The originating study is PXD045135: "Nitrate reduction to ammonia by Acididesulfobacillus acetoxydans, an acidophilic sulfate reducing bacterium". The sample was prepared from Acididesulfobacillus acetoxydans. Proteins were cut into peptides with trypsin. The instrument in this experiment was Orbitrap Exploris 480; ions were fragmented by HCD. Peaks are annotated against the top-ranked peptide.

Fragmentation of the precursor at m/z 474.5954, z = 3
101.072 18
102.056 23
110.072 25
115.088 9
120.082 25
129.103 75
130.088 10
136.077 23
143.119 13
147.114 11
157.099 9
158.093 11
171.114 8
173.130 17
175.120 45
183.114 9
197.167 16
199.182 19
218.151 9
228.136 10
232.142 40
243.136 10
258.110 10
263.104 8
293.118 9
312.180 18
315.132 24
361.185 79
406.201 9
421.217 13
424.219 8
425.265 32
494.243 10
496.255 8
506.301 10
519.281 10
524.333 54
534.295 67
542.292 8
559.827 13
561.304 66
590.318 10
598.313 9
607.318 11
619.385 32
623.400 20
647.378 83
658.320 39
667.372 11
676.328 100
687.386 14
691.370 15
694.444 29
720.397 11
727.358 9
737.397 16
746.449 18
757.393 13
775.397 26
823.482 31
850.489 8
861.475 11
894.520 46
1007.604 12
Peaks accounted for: 102.056: immonium E, 136.077: immonium Y, 158.093: y1-NH3+, 175.120: y1+, 232.142: y2+, 243.136: int. EI, 361.185: y3+, 406.201: int. YEI, 506.301: a4+, 519.281: int. YEIL, 534.295: b4+, 561.304: y5+, 619.385: a5+, 647.378: b5+, 658.320: y6-H2O+, 676.328: y6+, 746.449: b6+, 757.393: y7-H2O+, 775.397: y7+, 861.475: b7+
Proposed peptide: KYEILVDSIEGR
Probability: 99%
Elemental formula: C63H104N16O21 | Theoretical neutral mass: 1420.7562 Da | Intensity explained: 49% | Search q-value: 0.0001 | Protein match: CRISPR-associated protein Csh2 (DEACI_0126, A0A8S0XCT7) | Location: 61-72 | Protein's organism: Acididesulfobacillus acetoxydans | Precursor neutral mass: 1420.764 Da | Order taken from the database: K1-I4, S8-I9
Probably co-isolated: VGEQIAEAVVLHR [z=3] - 157.099: b2+, 312.180: y2+, 425.265: y3+, 524.333: y4+, 623.400: y5+, 694.444: y6+, 823.482: y7+, 894.520: y8+, 1007.604: y9+